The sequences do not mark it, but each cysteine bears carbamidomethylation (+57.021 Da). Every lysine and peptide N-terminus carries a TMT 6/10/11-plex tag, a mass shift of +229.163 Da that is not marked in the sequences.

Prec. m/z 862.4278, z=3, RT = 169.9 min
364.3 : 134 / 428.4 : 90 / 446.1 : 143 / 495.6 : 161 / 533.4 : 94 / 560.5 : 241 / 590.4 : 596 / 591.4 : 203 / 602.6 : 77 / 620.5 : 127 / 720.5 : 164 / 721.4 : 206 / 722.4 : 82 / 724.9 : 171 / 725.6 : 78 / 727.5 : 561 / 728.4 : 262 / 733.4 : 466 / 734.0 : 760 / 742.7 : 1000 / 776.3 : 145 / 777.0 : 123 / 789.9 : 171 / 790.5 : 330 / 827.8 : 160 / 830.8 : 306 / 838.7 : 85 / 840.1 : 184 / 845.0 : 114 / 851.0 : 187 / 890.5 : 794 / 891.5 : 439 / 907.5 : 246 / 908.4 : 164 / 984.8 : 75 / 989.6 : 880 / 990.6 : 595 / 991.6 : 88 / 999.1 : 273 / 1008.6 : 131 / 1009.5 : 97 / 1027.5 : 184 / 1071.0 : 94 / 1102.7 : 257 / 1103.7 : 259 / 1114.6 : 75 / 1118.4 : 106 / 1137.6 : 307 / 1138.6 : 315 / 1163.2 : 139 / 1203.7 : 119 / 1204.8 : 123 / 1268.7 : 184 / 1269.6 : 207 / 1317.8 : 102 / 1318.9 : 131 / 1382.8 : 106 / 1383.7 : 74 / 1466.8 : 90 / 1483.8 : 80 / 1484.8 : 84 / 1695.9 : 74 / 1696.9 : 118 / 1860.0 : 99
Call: EFNTWTEMNTIVYHGSLASR 0.99
PTMs: only the fixed ones; Molecular formula: C112[13C]4H174N29[15N]O35S; Monoisotopic mass: 2584.2583 Da; Share of listed intensity explained: 66%; Protein: Chromodomain-helicase-DNA-binding protein 8 (CHD8, Q9HCK8); Residues: 877-896; Species: Homo sapiens; Order taken from the database: E1-N3, L17-R20
Matched peaks:
364.3 → y7++
428.4 → y4-H2O
533.4 → y5
590.4 → y6
591.4 → y6 isotope
602.6 → y11++
620.5 → b3
721.4 → b4
722.4 → b4 isotope
724.9 → y13++
727.5 → y7
728.4 → y7 isotope
733.4 → b10-H2O++
742.7 → b10++
789.9 → y14++ or b11-H2O++
840.1 → y15++
890.5 → y8
891.5 → y8 isotope
907.5 → b5
908.4 → b5 isotope
989.6 → y9
990.6 → y9 isotope
1008.6 → b6
1009.5 → b6 isotope
1027.5 → b15++
1071.0 → b16++
1102.7 → y10
1137.6 → b7
1203.7 → y11
1268.7 → b8
1317.8 → y12
1382.8 → b9
1383.7 → b9 isotope
1466.8 → b10-NH3
1483.8 → b10
1484.8 → b10 isotope
1695.9 → b12

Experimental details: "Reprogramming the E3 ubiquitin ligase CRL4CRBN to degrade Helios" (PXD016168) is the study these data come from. Taxon: Homo sapiens. Conditions of this sample: run type: fraction series; strain: Jurkat; material: cells; health: T-cell acute lymphoblastic leukemia cell line; time: 4 hours; tmt channels: vehicle (DMSO) x3, ALV1 1 µM, ALV2 1 µM; fraction: 19. Enzyme used for proteolysis: trypsin. For these measurements the instrument was Orbitrap Fusion Lumos and fragmentation was done by CID. MS2 resolution: low (0.5 m/z tolerance).